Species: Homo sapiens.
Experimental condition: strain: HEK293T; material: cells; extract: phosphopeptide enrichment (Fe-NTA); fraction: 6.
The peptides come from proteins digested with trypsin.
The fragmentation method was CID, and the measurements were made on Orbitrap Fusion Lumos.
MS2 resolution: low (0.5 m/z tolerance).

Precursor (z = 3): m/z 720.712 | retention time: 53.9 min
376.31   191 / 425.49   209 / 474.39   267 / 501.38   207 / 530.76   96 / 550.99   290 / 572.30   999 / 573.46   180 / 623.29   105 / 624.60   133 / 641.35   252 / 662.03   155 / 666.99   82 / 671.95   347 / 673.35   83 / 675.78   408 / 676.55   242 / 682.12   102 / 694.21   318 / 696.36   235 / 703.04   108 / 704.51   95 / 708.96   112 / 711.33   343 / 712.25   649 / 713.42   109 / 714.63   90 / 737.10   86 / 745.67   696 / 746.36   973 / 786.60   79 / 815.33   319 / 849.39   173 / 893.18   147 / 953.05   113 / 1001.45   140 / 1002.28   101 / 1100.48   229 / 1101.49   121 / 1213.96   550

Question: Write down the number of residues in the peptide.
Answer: Number of residues: 15.

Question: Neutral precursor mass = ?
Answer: Taking the proton mass 1.00728 off the m/z and then multiplying by 3 gives 2159.114 Da.

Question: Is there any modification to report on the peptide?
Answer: Yes. To be listed: a TMT 6/10/11-plex tag on the N-terminus, phosphorylation on S12 and a TMT 6/10/11-plex tag on K15.

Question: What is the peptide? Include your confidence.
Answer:
1) [TMT6plex]-GSPSQEWVIHAS[Phospho]PVK[TMT6plex] | high, 99%

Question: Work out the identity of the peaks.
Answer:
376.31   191 y1 / 425.49   209 n/a / 474.39   267 y6^2 / 501.38   207 b7^2 / 530.76   96 y7^2 / 550.99   290 b8^2 / 572.30   999 y3 / 573.46   180 y3 M+1 / 623.29   105 n/a / 624.60   133 n/a / 641.35   252 y4-H3PO4 / 662.03   155 n/a / 666.99   82 b10-H2O^2 / 671.95   347 n/a / 673.35   83 y9^2 / 675.78   408 b10^2 / 676.55   242 n/a / 682.12   102 n/a / 694.21   318 n/a / 696.36   235 n/a / 703.04   108 n/a / 704.51   95 n/a / 708.96   112 n/a / 711.33   343 b11^2 / 712.25   649 n/a / 713.42   109 n/a / 714.63   90 n/a / 737.10   86 n/a / 745.67   696 n/a / 746.36   973 b12-H3PO4^2 / 786.60   79 b12-NH3^2 / 815.33   319 b6 / 849.39   173 y6-H3PO4 / 893.18   147 b14^2 / 953.05   113 n/a / 1001.45   140 b7 / 1002.28   101 b7 M+1 / 1100.48   229 b8 / 1101.49   121 b8 M+1 / 1213.96   550 n/a

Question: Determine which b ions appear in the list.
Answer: b6, b7, b8, b10, b11 and b14.